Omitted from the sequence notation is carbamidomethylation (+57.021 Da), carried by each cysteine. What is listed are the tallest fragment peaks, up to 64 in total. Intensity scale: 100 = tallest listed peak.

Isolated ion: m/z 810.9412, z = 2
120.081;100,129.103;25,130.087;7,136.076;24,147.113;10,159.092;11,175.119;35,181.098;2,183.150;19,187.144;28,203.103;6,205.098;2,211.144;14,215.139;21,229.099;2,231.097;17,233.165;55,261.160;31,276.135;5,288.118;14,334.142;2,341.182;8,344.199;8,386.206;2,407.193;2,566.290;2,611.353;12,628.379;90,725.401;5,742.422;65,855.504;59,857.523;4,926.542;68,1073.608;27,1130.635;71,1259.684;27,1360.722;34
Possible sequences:
1) FLTEGFALNPSGVIR, 99%
PTMs: none
Precursor error: +0.4 ppm
Bonds covered: 9 of 14
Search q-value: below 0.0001
Order not fixed by the main ion series: F1-L2, P10-I14
Ions assigned:
* 120.081 = imm. F
* 628.379 = y6
* 1130.635 = y11
* 926.542 = y9
* 742.422 = y7
* 855.504 = y8
* 233.165 = a2
* 175.119 = y1
* 1360.722 = y13
* 261.160 = b2
* 187.144 = LT-CO internal
* 1259.684 = y12
* 1073.608 = y10
* 215.139 = LT internal
* 231.097 = TE internal
* 288.118 = TEG internal
* 611.353 = y6-NH3
* 341.182 = PSGV internal
* 344.199 = b3-H2O
* 203.103 = TE-CO internal
* 276.135 = GFA internal
* 725.401 = y7-NH3
* 205.098 = GF internal
* 334.142 = EGF internal

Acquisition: The material is from Arabidopsis thaliana. The study sought candidate interactors of post-Golgi Rab GTPases in Arabidopsis roots. GFP-tagged RAB-A5c, RAB-A2a and RAB-G3f were pulled down with anti-GFP beads from crosslinked microsomes, with untagged wild-type Col-0 plants as control, about three replicates per line. Interactor lists were ranked by comparing the proteomes. Sample details: strain: Col-0; material: roots; treatment: naphthyl acetic acid; dose: 5 µM; time: 3 days after treatment (17 days growth); medium: 0.3x Murashige and Skoog, 1% sucrose, liquid; extract: anti-GFP co-immunoprecipitation of crosslinked microsomes. Digestion: trypsin. The mass spectrometer used for acquisition was Q Exactive.